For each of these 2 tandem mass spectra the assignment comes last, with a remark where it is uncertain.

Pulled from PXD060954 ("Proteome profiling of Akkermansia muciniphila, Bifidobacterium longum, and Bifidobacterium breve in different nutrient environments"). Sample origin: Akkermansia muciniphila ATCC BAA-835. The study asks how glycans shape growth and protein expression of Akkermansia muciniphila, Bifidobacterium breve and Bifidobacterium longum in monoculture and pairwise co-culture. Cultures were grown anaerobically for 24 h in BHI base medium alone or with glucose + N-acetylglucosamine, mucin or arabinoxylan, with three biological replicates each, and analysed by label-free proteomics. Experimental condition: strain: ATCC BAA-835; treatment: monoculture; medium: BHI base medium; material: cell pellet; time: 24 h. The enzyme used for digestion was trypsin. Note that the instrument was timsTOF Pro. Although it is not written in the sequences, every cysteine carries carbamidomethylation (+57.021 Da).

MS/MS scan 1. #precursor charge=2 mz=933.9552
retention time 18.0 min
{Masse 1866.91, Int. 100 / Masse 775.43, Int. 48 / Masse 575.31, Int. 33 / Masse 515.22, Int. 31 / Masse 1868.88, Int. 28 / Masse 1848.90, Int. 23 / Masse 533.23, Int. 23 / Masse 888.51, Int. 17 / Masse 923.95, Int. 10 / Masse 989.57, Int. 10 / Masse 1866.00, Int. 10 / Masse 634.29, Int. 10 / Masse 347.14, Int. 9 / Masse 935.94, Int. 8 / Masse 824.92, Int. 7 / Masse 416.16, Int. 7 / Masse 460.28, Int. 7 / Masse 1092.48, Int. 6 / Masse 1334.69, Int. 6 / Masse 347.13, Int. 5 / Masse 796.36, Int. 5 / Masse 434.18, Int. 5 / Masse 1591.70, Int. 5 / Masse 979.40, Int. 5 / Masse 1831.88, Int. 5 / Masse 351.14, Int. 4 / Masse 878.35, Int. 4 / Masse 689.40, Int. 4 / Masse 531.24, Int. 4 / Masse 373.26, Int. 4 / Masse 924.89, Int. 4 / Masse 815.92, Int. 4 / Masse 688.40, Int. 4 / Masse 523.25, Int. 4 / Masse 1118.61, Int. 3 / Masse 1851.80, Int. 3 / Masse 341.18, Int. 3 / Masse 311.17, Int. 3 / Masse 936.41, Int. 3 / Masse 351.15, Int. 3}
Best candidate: SMQSVTDETISLN(deam)SVVR
How sure: 0.99
Other possibilities: -
Share of listed intensity explained: 72%
Annotated peaks: 347.14 (b_3) | 373.26 (y_3) | 416.16 (b_4-H2O) | 434.18 (b_4) | 460.28 (y_4) | 515.22 (b_5-H2O) | 533.23 (b_5) | 575.31 (y_5) | 634.29 (b_6) | 688.40 (y_6) | 775.43 (y_7) | 815.92 (y_15-H2O²⁺) | 824.92 (y_15²⁺) | 878.35 (b_8) | 888.51 (y_8) | 979.40 (b_9) | 989.57 (y_9) | 1092.48 (b_10) | 1118.61 (y_10) | 1334.69 (y_12) | 1866.91 (prec)

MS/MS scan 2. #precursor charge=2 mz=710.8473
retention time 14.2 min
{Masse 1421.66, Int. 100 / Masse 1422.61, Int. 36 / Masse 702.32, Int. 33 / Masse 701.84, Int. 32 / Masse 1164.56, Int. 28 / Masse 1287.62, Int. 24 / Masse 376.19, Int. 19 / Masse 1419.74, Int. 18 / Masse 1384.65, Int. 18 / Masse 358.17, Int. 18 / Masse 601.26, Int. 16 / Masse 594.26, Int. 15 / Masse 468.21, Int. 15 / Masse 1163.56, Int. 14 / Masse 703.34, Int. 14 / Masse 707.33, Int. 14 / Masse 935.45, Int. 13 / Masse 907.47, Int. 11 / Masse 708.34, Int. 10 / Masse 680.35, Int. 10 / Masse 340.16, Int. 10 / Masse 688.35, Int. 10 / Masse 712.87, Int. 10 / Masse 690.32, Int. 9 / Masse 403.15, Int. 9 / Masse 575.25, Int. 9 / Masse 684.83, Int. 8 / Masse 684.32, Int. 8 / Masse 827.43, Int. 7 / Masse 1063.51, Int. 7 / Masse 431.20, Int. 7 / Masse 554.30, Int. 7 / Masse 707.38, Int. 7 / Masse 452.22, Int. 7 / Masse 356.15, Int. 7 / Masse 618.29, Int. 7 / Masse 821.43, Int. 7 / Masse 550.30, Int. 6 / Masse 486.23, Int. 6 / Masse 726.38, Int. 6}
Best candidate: NAATGADILW(diox)NSR
How sure: 0.75
Other possibilities: NAATGADLLW(diox)NSR, probability 0.10
Annotated peaks, taking the likeliest candidate: 340.16 (b_4-H2O) | 358.17 (b_4) | 376.19 (y_3) | 486.23 (b_6) | 594.26 (y_4) | 601.26 (b_7) | 618.29 (y_11²⁺) | 690.32 (y_5-NH3) | 701.84 (prec-H2O²⁺) | 702.32 (prec-NH3²⁺) | 827.43 (b_9) | 935.45 (y_7) | 1063.51 (y_9) | 1164.56 (y_10)